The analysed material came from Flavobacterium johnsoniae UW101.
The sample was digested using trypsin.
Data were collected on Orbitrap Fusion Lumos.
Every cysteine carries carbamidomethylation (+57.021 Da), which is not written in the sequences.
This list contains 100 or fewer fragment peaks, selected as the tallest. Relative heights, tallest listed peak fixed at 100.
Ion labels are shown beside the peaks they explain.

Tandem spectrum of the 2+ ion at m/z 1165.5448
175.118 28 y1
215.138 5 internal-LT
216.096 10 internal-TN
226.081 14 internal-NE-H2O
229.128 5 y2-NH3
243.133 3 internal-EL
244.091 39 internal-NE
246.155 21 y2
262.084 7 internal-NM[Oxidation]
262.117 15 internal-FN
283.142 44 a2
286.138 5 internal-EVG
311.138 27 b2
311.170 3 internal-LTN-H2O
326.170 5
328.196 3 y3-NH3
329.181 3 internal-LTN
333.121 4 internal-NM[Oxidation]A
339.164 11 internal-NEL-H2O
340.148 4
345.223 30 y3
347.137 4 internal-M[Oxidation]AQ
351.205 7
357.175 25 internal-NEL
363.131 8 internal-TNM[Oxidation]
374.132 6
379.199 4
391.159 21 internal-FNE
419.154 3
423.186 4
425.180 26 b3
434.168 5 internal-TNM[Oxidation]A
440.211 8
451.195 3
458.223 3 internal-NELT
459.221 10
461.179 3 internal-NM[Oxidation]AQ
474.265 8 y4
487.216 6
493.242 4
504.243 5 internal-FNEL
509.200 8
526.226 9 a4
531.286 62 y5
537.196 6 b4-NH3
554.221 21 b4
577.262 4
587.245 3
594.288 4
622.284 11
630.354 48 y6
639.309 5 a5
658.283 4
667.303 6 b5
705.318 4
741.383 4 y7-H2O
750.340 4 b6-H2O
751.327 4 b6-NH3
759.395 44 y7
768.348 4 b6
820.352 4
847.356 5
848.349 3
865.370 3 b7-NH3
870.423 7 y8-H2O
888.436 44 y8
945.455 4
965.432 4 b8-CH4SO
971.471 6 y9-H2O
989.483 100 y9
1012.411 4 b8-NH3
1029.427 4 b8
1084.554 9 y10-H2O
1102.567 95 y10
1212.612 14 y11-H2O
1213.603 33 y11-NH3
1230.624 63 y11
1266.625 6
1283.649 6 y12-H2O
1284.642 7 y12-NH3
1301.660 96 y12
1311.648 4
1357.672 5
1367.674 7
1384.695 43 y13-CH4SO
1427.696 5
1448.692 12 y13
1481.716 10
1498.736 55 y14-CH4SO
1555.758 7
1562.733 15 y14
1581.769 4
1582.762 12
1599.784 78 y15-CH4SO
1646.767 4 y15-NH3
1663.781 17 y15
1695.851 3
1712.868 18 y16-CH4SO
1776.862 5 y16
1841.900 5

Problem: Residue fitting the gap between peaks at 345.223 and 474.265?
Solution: The separation is 129.042, consistent with glutamate (E) at residue mass 129.043.

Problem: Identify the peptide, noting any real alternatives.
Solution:
#1 YFNELTNM[Oxidation]AQLTEEVGEVAR [0.99]

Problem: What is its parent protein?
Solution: MazG nucleotide pyrophosphohydrolase (Fjoh_0509, A5FMM7), residues 21 to 40.

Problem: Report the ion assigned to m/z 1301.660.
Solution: The peak at m/z 1301.660 belongs to y12, i.e. the last 12 residues (AQLTEEVGEVAR), charge 1+.